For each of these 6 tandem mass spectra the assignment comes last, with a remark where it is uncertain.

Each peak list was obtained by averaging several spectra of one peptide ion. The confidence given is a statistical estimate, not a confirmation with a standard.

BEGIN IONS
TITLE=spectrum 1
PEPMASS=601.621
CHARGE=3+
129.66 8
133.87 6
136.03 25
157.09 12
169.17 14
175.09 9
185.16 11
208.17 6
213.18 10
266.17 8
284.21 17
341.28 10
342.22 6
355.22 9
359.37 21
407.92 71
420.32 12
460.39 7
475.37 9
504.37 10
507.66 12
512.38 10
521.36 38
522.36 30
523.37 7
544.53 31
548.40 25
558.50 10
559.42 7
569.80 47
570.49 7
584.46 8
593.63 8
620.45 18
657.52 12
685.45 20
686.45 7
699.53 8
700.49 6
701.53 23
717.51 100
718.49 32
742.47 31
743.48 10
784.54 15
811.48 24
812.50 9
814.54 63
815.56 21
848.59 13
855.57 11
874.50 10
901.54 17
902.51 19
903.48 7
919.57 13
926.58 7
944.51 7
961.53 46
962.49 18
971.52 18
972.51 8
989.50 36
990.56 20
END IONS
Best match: RYTTYGC[Carbamidomethyl]SPPVTGSTR, 0.99
Mods: carbamidomethylation on C7 | Backbone bonds with an ion: 8 of 15
Marked peaks: 136.03 immonium Y, 175.09 y1, 359.37 y7++, 407.92 y8++, 420.32 y4, 504.37 b4-H2O or y5-NH3, 521.36 y5, 620.45 y6, 685.45 b5, 686.45 b5 isotope, 699.53 y7-H2O, 717.51 y7, 718.49 y7 isotope, 742.47 b6 or y14++, 814.54 y8, 815.56 y8 isotope, 874.50 a7, 901.54 y9, 902.51 b7, 903.48 b7 isotope, 971.52 b8-H2O, 972.51 b8-H2O isotope, 989.50 b8, 990.56 b8 isotope

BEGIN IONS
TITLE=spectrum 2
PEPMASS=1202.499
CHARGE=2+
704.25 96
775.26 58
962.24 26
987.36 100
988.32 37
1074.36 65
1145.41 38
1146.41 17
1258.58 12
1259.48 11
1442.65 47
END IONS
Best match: SENGESGEGDPSLASPDAPESDEK, 0.90
Mods: none | Backbone bonds with an ion: 7 of 23
Marked peaks: 704.25 y6, 775.26 y7, 962.24 b10, 987.36 y9, 988.32 y9 isotope, 1074.36 y10, 1145.41 y11, 1258.58 y12, 1259.48 b13, 1442.65 y14

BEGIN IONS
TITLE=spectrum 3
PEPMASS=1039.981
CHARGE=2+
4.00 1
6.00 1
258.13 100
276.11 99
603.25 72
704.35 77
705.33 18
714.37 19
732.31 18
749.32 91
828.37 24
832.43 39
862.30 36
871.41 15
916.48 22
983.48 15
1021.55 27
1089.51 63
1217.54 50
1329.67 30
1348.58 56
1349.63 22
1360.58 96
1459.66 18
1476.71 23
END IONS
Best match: TEKEDQMQEQQLLSDEK, 0.90
Mods: none | Backbone bonds with an ion: 7 of 16
Marked peaks: 258.13 y2-H2O, 276.11 y2, 603.25 b5, 704.35 y6, 705.33 y6 isotope, 714.37 b6-NH3, 832.43 y7, 862.30 b7, 1089.51 y9, 1217.54 y10, 1348.58 y11, 1349.63 y11 isotope, 1459.66 y12-NH3, 1476.71 y12

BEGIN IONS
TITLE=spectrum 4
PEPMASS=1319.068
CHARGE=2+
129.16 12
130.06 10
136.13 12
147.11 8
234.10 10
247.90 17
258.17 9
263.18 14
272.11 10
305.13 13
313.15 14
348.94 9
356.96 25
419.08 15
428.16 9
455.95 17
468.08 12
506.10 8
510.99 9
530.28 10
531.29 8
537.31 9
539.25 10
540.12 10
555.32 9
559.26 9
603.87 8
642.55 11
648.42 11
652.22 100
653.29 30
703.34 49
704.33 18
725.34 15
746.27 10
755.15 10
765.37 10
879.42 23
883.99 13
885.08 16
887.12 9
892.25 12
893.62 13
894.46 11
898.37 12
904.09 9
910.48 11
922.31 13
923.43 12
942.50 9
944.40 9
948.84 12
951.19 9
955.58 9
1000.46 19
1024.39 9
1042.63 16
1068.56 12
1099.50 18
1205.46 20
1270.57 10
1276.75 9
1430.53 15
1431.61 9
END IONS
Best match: TSSYGYSSM[Oxidation]QVTDDGYGGLPSYASK, 0.99
Mods: oxidation on M9 | Backbone bonds with an ion: 10 of 24
Marked peaks: 129.16 y1-H2O, 136.13 immonium Y, 147.11 y1, 234.10 y2, 305.13 y3, 468.08 y4 or a5, 555.32 y5, 652.22 y6, 653.29 y6 isotope, 746.27 b7, 765.37 y7, 879.42 y9, 1099.50 y11, 1430.53 y14, 1431.61 y14 isotope

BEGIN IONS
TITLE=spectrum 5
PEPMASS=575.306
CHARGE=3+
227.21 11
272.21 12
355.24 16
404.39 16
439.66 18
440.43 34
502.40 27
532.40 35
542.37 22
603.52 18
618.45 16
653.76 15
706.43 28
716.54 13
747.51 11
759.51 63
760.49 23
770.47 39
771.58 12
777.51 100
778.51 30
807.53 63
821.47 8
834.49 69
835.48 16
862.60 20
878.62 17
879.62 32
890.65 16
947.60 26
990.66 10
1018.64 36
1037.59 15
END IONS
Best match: RVVFTSSIGAVTM[Oxidation]DPK, 0.90
Mods: oxidation on M13 | Backbone bonds with an ion: 5 of 15
Marked peaks: 227.21 y2-NH3, 355.24 b3, 502.40 b4, 603.52 b5, 706.43 y6, 759.51 b7-H2O, 777.51 y7 or b7, 834.49 y8, 835.48 y8 isotope, 890.65 b8, 947.60 y9 or b9, 1018.64 b10

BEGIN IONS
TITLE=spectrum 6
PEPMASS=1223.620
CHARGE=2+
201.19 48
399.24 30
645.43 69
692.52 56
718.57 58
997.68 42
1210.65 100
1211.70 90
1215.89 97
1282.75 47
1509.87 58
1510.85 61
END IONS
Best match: RGYEVLFMVDAIDEYSIGQLK, 0.60
Marked peaks: 645.43 y6, 718.57 b6, 1210.65 b10, 1211.70 b10 isotope, 1509.87 b13, 1510.85 b13 isotope

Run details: The sample derives from Zea mays. The experiment used HCD for fragmentation. Fragment masses are of low resolution, good to about 0.5 m/z.